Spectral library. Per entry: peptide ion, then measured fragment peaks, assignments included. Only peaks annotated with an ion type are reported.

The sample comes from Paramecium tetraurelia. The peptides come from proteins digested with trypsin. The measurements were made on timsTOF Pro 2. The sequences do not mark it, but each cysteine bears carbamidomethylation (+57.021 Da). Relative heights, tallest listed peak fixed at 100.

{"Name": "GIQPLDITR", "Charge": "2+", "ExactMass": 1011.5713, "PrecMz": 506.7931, "peaks": [[84.045, 21, "imm(Q-NH3)"], [86.097, 68, "imm(L/I)"], [101.071, 57, "imm(Q)"], [143.118, 59, "a2"], [171.113, 22, "b2"], [175.119, 5, "y1"], [242.148, 4, "int. IQ"], [276.167, 4, "y2"], [299.170, 4, "b3"], [389.249, 17, "y3"], [504.279, 10, "y4"], [617.362, 5, "y5"], [714.415, 100, "y6"], [824.461, 25, "y7-H2O"], [842.472, 4, "y7"]]}
Est. probability: 0.99